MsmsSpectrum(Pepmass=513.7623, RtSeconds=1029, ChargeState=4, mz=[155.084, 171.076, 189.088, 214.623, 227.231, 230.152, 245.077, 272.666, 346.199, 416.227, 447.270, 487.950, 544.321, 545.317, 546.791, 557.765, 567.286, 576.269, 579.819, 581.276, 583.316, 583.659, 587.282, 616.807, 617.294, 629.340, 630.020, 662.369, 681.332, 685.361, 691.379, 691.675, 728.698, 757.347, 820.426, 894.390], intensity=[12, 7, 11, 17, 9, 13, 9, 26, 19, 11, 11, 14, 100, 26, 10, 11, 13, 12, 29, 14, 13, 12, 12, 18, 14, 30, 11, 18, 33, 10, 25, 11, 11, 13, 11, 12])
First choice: TKESSSHHPGIAEFPSRGK
Confidence in the match: good, 90%
Formula: C88H138N28O29
Theoretical neutral mass: 2051.0185 Da
Matched intensity: 53%
Bonds covered: 8 of 18
Source protein: Fibrinogen alpha chain (FGA, P02671)
Protein positions: 557-575
Protein's organism: Homo sapiens
Order not shown by the fragments: T1-K2, E3-H7, P9-I11, S16-K19
Matched peaks: internal PG = 155.084, b2 = 230.152, y5^2+ = 272.666, y6^2+ = 346.199, y4 = 447.270, y5 = 544.321, y11^2+ = 579.819, b11^2+ = 581.276, b12^2+ = 616.807, b13^2+ = 681.332, y6 = 691.379, b7 = 757.347, y7 = 820.426, b8 = 894.390

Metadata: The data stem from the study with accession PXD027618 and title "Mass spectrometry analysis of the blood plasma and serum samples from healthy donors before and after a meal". The sample analysed here came from Homo sapiens. Sample conditions: material: blood serum; clinical group: healthy; extract: endogenous peptides (below 10 kDa ultrafiltrate, C18 desalted). The peptides under study were measured in the absence of a protease digestion step. Instrument of acquisition: Q Exactive HF.